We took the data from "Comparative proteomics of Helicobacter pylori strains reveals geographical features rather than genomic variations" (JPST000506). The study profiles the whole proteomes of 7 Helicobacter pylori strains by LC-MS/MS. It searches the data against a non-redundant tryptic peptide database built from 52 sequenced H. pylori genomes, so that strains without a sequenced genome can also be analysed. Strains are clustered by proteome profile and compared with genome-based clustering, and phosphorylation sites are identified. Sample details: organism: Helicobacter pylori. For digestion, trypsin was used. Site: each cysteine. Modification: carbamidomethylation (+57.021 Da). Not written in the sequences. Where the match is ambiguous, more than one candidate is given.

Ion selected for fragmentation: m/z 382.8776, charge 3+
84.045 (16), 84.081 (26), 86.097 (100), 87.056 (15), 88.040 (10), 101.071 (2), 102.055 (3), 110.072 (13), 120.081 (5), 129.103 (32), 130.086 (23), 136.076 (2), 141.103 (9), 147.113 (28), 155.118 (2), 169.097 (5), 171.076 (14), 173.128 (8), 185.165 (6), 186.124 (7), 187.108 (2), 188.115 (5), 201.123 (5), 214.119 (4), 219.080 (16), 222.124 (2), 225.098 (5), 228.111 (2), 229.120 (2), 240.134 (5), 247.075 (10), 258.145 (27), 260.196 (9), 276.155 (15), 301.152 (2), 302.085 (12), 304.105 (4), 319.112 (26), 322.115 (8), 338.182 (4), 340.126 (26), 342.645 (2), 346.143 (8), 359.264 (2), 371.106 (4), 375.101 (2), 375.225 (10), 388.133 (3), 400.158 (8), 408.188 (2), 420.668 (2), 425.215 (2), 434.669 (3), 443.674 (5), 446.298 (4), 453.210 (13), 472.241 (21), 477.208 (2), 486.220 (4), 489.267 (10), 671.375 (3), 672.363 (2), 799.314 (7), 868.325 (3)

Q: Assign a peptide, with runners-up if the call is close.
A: DMVLQNSVIK
Match confidence: near certain, 99%
Competing matches: none found

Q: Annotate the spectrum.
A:
immonium L/I 86.097
y1-H2O 129.103
y1 147.113
immonium K-NH3 84.081
y1-NH3 130.086
immonium Q-NH3 84.045
a2 219.080
immonium N 87.056
a1 88.040
b2 247.075
y2 260.196
b3 346.143
y4 446.298
y6-NH3 671.375
internal NSV 301.152
y3 359.264
immonium Q 101.071